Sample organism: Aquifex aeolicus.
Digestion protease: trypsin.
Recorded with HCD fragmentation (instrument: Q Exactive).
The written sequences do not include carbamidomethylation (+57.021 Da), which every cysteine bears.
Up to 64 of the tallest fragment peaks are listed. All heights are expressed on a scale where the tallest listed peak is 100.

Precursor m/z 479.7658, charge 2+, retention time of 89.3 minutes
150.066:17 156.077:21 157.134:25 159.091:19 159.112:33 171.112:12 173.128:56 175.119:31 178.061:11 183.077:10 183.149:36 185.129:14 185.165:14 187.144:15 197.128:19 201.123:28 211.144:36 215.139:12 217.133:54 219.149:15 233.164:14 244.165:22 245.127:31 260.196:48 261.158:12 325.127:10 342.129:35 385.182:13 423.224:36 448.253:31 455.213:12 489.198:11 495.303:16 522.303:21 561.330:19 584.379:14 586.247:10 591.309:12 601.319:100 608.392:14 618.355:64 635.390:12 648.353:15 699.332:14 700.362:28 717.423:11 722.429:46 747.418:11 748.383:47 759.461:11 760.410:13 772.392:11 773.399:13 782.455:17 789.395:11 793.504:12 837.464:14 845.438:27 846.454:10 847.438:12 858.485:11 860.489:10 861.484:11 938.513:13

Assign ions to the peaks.
a2: 183.149
b2: 211.144
y2: 260.196
internal-PED: 342.129
y7++: 423.224
internal-PEDI: 455.213
internal-FPED: 489.198
internal-PFPED: 586.247
y5: 601.319
b6: 699.332
y6: 748.383
y7: 845.438

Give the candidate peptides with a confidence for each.
LPFPEDIK, almost certain, 99%

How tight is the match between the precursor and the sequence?
The calculated m/z equals 479.7658; accordingly, the error equals -0.1 ppm.